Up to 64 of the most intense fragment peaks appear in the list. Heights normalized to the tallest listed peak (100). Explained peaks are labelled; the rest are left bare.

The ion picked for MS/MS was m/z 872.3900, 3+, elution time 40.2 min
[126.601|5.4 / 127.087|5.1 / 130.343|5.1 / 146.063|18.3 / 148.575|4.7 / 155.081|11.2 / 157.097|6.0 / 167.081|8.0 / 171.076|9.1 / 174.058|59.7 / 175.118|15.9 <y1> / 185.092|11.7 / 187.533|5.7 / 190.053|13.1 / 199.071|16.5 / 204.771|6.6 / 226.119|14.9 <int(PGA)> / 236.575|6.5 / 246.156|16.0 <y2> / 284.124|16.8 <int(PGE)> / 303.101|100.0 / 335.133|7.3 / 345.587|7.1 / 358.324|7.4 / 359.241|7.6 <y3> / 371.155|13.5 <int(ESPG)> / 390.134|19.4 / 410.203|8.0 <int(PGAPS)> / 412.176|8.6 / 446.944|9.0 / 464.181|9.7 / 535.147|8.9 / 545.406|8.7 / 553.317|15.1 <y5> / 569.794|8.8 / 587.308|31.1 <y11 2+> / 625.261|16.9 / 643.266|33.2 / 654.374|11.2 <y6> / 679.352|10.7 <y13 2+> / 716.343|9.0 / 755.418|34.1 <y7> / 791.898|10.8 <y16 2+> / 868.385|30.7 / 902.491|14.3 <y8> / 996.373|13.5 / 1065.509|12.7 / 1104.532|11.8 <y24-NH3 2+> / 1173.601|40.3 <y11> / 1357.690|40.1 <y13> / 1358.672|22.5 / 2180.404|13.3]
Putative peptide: [+43.0058]-MESPGESGAGSPGAPSPSSFTTGHLAR (prob. 90%)
Calculated monoisotopic mass: 2614.1718 Da
Matched intensity: 37%
Cleavages seen: 10 of 26
From protein: Ras and Rab interactor 1 (RIN1, Q13671)
Taxon: Homo sapiens
Precursor neutral mass: 2614.148 Da

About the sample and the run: Species sampled: Homo sapiens. Proteins were proteolysed with trypsin. The technique used to fragment the peptides was HCD.